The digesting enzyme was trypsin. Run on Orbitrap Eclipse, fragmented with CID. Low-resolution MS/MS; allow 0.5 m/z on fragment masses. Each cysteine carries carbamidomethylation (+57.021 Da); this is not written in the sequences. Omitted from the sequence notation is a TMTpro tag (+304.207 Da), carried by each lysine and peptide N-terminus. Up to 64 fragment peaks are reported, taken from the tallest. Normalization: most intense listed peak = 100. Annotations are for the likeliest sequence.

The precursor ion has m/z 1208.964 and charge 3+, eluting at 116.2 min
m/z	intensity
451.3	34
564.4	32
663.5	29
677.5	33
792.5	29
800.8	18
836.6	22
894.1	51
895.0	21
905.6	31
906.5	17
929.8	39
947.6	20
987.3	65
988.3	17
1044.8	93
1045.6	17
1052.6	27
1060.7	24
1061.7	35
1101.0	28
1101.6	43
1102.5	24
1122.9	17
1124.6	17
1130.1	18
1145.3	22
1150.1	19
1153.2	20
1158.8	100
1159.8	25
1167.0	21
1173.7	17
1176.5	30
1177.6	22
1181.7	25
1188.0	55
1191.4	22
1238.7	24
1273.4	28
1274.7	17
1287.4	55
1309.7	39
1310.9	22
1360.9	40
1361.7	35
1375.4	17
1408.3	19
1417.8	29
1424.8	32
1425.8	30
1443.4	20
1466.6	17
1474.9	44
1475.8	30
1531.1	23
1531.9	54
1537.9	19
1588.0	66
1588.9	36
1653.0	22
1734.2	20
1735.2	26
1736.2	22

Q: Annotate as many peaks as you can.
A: [(451.3, "y1 +K"), (564.4, "y2 +L"), (677.5, "y3 +I"), (792.5, "y4 +D"), (905.6, "y5 +L"), (1052.6, "y6 +M[+15.9949]"), (1238.7, "y7 +W"), (1309.7, "y8 +A"), (1424.8, "y9 +D"), (1537.9, "y10 +I"), (1653.0, "y11 +D"), (947.6, "b6"), (1060.7, "b7 +L"), (663.5, "b9^2+ +HQ"), (800.8, "b11^2+ +FQ"), (836.6, "b12^2+ +A"), (894.1, "b13^2+ +D"), (929.8, "b14^2+ +A"), (987.3, "b15^2+ +D"), (1044.8, "b16^2+ +D"), (1101.0, "b17^2+ +I"), (1158.8, "b18^2+ +D"), (1287.4, "b20^2+ +AW"), (1360.9, "b21^2+ +M[+15.9949]"), (1474.9, "b23^2+ +LD"), (1588.0, "b25^2+ +IL"), (1408.3, "b22-H2O^2+"), (906.5, "y5 M+1"), (1310.9, "y8 M+1"), (1425.8, "y9 M+1")]

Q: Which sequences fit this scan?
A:
1. LEEASLLHQFQADADDIDAWM[+15.9949]LDILK - 0.99

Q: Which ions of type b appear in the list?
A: b6, b7, b9, b11, b12, b13, b14, b15, b16, b17, b18, b20, b21, b23 and b25.